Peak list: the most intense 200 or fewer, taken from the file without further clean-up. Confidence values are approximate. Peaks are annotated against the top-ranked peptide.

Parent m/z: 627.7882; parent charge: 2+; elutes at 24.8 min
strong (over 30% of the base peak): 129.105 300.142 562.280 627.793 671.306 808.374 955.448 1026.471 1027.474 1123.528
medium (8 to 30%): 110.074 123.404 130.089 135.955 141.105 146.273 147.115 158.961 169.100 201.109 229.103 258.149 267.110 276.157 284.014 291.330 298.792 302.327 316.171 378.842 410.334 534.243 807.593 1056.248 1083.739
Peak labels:
110.07: imm. H
129.11: y1-H2O
130.09: y1-NH3
141.11: int PA-CO
147.12: y1
169.10: int PA
201.11: a2
229.10: b2
258.15: y2-H2O
267.11: int HE
276.16: y2
300.14: b3
316.17: int PAF
534.24: y4
627.79: p++
671.31: y5
808.37: y6
955.45: y7
1026.47: y8
1027.47: y8 13C
1123.53: y9
Call: MPAFHHEEEK 99%
PTMs: none | Calculated monoisotopic mass: 1253.5499 Da | Backbone bonds with an ion: 8 of 9 | Observed mass: 1253.562 Da

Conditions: The sample was prepared from Homo sapiens. Protein digestion was performed with trypsin. The fragments were produced by HCD.